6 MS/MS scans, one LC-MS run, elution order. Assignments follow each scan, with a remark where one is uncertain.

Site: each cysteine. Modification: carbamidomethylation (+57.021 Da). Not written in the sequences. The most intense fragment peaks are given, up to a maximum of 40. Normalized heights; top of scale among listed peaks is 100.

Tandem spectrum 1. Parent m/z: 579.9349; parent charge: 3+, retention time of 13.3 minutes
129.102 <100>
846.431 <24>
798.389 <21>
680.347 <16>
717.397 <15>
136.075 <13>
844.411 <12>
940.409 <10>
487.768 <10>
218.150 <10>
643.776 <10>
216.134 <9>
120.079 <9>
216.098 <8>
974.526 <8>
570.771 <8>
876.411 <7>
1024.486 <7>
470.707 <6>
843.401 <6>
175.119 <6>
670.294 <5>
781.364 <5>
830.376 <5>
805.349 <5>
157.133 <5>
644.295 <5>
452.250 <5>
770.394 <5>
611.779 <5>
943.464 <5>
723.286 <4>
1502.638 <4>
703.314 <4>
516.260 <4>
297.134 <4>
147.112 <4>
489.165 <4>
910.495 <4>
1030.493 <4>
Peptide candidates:
* FQEQHPEM(+15.99)DFSKAK: 0.60
Peak annotations: y1 = 147.112, y2 = 218.150, b5 = 670.294, y1-18 = 129.102, b12-18 = 1502.638, immonium F = 120.079

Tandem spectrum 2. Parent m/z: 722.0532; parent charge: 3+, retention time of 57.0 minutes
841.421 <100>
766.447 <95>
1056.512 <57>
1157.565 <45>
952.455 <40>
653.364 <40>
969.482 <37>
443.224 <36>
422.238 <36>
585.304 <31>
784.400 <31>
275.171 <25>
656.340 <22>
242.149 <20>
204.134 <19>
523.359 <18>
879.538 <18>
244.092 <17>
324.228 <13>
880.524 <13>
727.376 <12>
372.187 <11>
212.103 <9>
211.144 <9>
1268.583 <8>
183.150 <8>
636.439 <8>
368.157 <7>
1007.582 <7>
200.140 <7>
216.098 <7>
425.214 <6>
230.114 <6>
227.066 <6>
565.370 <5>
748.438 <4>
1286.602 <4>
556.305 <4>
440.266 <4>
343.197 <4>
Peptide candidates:
* DQKAPIILQTSQGGAAYFAGK: 0.99
Protein: Fructose-bisphosphate aldolase (SMACR_08213, A0A8S8ZDL3) | Position in protein: 53-73
Peak annotations: y2 = 204.134, y3 = 275.171, y4 = 422.238, y5 = 585.304, y6 = 656.340, y7 = 727.376, y8 = 784.400, y9 = 841.421, y10 = 969.482, y11 = 1056.512, y12 = 1157.565, b2 = 244.092, b3 = 372.187, b4 = 443.224, b6 = 653.364, b7 = 766.447, b8 = 879.538, b8(2+) = 440.266, b9 = 1007.582, y10-17 = 952.455, y13-17 = 1268.583, b2-17 = 227.066, b4-18 = 425.214, b7-18 = 748.438, a2 = 216.098, internal PI-28 = 183.150, internal KA = 200.140, internal PI = 211.144, internal QT-18 = 212.103, internal QT = 230.114, internal LQ = 242.149, internal PII = 324.228, internal LQT = 343.197, internal PIILQ = 565.370

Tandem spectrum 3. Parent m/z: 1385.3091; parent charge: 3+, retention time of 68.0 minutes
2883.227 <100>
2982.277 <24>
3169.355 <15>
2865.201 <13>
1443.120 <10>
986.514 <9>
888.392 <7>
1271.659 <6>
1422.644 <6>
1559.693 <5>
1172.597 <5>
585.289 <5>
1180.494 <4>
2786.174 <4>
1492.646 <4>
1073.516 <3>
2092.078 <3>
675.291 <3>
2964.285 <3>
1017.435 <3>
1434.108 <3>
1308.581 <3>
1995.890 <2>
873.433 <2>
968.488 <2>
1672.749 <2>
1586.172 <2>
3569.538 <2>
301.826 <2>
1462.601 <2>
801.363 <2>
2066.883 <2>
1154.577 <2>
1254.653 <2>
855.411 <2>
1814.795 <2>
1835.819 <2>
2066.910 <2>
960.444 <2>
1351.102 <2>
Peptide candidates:
* VVLDTGSSNLWVPSSQCGSIACYLHNKYESSESSTYK: 0.99
Protein: Peptidase A1 domain-containing protein (SMACR_03712, A0A8S8ZYK3) | Position in protein: 100-136
Peak annotations: y5 = 585.289, y7 = 801.363, y8 = 888.392, y9 = 1017.435, y10 = 1180.494, y11 = 1308.581, y12 = 1422.644, y13 = 1559.693, y14 = 1672.749, y15 = 1835.819, y16 = 1995.890, y17 = 2066.910, y24 = 2786.174, y25 = 2883.227, y26 = 2982.277, y31 = 3569.538, b9 = 873.433, b10 = 986.514, b11 = 1172.597, b12 = 1271.659, y25-18 = 2865.201, y26-18 = 2964.285, b9-18 = 855.411, b10-18 = 968.488, b11-18 = 1154.577, b12-17 = 1254.653

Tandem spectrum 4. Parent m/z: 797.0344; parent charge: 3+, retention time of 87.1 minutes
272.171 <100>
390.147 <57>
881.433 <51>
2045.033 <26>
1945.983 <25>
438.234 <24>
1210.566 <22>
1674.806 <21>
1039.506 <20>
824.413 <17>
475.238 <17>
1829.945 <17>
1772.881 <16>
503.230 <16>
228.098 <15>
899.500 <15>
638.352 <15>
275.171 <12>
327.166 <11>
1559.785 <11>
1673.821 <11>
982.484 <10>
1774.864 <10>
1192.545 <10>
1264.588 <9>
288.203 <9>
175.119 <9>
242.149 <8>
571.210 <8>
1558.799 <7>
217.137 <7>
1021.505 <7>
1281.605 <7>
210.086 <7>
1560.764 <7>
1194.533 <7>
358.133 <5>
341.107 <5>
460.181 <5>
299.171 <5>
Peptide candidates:
* (-17.03)-QFMIQGGDFTAGNGTGGESIYGAK: 0.90
Protein: peptidylprolyl isomerase (SMACR_06278, A0A8S9A301) | Position in protein: 74-97
Peak annotations: y3 = 275.171, y4 = 438.234, y6 = 638.352, y8 = 824.413, y9 = 881.433, y10 = 982.484, y11 = 1039.506, y13 = 1210.566, y14 = 1281.605, b3 = 390.147, b4 = 503.230, y14-17 = 1264.588, a4 = 475.238, internal IQ = 242.149, internal IQG = 299.171, internal QGGD = 358.133

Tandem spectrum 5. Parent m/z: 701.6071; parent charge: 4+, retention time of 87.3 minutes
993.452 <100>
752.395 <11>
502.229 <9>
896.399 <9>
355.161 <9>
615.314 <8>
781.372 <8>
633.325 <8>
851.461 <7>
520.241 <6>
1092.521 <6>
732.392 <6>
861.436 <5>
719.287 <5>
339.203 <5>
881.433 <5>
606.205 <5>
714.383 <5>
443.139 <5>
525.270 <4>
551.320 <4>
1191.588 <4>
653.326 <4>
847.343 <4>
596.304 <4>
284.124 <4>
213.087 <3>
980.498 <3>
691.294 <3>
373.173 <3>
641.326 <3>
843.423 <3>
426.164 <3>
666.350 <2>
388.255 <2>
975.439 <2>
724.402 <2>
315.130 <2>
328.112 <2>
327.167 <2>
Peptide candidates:
* ETAAFIVEPIQGEAGVVVPDDDYLQK: 0.99
Protein: Ornithine aminotransferase (SMACR_02234, A0A8S8ZBE3) | Position in protein: 225-250
Peak annotations: y3 = 388.255, y4 = 551.320, y5 = 666.350, y6 = 781.372, y7 = 896.399, y8 = 993.452, y9 = 1092.521, y10 = 1191.588, y10(2+) = 596.304, b4 = 373.173, b5 = 520.241, b6 = 633.325, b7 = 732.392, b8 = 861.436, y8-18 = 975.439, b2-18 = 213.087, b3-18 = 284.124, b4-18 = 355.161, b5-18 = 502.229, b6-18 = 615.314, b7-18 = 714.383, b8-18 = 843.423, internal QGE = 315.130, internal PDD = 328.112, internal PIQ = 339.203, internal PDDD = 443.139, internal PIQGE = 525.270, internal PDDDY = 606.205, internal PDDDYL = 719.287

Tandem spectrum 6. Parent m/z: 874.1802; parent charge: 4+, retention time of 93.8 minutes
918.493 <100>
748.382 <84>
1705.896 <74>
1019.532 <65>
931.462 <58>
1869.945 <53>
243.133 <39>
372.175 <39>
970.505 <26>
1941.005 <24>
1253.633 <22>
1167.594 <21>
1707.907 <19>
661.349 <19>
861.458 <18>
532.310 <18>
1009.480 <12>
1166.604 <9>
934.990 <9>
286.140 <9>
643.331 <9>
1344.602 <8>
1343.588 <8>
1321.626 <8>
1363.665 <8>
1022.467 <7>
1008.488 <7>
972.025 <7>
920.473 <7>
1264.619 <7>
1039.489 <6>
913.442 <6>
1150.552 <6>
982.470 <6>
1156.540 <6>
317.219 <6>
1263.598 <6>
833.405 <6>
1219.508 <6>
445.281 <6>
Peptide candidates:
* LEELGTPGTWNHITDQIGMFSFTGLSESQVAK: 0.90
Protein: Aspartate aminotransferase (SMACR_01203, A0A8S8ZXZ0) | Position in protein: 410-441
Peak annotations: y3 = 317.219, y4 = 445.281, y5 = 532.310, y6 = 661.349, y7 = 748.382, y8 = 861.458, y9 = 918.493, y10 = 1019.532, y11 = 1166.604, y12 = 1253.633, b2 = 243.133, b3 = 372.175, b6 = 643.331

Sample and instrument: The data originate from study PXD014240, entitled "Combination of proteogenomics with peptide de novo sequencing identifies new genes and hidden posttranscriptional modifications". Organism: Sordaria macrospora. Experimental condition: strain: R19027 (wild type); genotype: wild type; genome: PRJNA391581; material: mycelium; time: 7 days; medium: BMM liquid medium; method: trypsin digestion, pH 8. Digestion was done with trypsin.